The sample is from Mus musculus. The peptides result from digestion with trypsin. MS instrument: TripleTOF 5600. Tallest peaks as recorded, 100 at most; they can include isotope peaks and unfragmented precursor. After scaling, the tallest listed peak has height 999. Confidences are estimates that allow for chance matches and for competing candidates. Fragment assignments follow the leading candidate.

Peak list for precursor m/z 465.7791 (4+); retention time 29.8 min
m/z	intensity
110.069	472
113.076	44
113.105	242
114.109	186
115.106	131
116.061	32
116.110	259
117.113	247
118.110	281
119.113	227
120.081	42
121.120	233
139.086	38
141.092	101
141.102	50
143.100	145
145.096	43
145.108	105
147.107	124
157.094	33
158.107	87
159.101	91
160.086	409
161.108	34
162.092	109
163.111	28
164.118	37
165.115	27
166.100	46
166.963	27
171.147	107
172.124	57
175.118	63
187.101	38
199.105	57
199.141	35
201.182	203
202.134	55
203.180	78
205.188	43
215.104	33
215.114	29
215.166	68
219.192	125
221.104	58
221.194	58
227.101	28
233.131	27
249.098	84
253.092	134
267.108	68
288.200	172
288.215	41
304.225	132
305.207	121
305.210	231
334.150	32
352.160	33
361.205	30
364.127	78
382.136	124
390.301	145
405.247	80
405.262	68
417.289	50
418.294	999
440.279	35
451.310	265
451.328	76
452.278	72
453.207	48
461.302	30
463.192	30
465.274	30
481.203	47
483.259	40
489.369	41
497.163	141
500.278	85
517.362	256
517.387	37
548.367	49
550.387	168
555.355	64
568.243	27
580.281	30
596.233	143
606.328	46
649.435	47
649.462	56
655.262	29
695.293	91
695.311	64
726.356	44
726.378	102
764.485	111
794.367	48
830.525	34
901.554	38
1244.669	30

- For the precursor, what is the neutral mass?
  Neutral mass: 1859.087 Da; formula: (m/z − 1.00728) × 4.

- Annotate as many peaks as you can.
  y1 at 451.310, y2 at 550.387, y3 at 649.462, y4 at 764.485, y5 at 901.554, y8 at 1244.669, b1 at 418.294, b2 at 517.362, b5 at 830.525, b8++ at 606.328, a1 at 390.301, a2 at 489.369, HDV internal at 352.160, DEH internal at 382.136, VDEH internal at 481.203, DEHD internal at 497.163, imm H at 110.069, cleaved tag at 305.210, tag reporter at 113.105, tag reporter at 114.109, tag reporter at 115.106, tag reporter at 116.110, tag reporter at 117.113, tag reporter at 118.110, tag reporter at 119.113, tag reporter at 121.120

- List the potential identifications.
  [+304.2054]-LVVVDEHDVVK[+304.2054] - 99%